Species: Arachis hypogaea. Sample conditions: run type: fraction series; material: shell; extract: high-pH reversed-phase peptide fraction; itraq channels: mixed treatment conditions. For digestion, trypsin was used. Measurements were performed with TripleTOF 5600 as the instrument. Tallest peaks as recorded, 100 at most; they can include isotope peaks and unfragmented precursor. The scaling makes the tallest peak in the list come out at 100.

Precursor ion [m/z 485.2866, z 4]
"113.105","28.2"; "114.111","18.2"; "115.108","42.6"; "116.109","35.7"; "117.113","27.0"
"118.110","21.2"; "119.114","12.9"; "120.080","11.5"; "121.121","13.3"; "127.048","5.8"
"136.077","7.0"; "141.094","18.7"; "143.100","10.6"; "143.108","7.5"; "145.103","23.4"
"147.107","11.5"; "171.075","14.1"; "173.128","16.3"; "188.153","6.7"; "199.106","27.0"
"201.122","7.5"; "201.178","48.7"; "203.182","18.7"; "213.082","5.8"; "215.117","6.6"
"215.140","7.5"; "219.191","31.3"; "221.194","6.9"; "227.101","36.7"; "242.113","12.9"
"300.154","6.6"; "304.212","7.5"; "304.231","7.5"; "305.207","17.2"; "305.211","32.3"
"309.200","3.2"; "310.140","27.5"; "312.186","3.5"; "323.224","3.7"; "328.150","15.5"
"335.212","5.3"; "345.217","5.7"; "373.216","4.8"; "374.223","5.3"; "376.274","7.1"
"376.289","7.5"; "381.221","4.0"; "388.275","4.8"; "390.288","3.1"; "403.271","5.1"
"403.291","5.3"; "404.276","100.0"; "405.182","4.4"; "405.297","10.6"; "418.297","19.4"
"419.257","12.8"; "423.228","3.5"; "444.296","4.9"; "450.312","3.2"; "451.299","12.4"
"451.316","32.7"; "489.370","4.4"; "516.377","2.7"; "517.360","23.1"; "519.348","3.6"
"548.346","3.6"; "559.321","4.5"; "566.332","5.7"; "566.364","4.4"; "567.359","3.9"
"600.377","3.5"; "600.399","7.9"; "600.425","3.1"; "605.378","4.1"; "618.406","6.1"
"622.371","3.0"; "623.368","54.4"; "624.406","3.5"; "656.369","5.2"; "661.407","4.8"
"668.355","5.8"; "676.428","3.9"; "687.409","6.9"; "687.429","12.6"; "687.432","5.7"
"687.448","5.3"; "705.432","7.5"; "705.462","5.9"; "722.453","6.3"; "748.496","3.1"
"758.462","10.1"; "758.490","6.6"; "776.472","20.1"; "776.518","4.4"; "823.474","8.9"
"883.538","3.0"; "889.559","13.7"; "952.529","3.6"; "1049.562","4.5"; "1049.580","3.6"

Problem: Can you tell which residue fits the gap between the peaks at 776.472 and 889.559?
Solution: The observed gap, 113.087, agrees with the residue mass of leucine or isoleucine (L/I), 113.084.

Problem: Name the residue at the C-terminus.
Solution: The residue is lysine (K).

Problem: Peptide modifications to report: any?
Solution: Yes; an iTRAQ 8-plex tag on the N-terminus and an iTRAQ 8-plex tag on K13.

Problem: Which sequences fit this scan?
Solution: [iTRAQ8plex]-VITSAIPETVGDK[iTRAQ8plex]
Confidence: high, 99%
Lower-ranked matches: none in contention

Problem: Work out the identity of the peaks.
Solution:
113.105 → reporter ion
114.111 → reporter ion
115.108 → reporter ion
116.109 → reporter ion
117.113 → reporter ion
118.110 → reporter ion
119.114 → reporter ion
121.121 → reporter ion
305.211 → intact tag
310.140 → internal PET-H2O
312.186 → y3^2
328.150 → internal PET
376.289 → a1
404.276 → b1
451.316 → y1
489.370 → a2
517.360 → b2
566.332 → y2
600.399 → b3-H2O
618.406 → b3
623.368 → y3
687.432 → b4-H2O
705.432 → b4
758.462 → b5-H2O
776.472 → b5
823.474 → y5
889.559 → b6
952.529 → y6
1049.580 → y7

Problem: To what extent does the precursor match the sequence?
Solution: Calc. m/z 485.2896, error -6.3 ppm.

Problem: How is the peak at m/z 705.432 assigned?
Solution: The peak at m/z 705.432 is the ion b4, which here means the first 4 residues (VITS), charge 1+.

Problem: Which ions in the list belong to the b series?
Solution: b1, b2, b3, b4, b5 and b6.

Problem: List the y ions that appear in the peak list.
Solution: y1, y2, y3, y5, y6 and y7.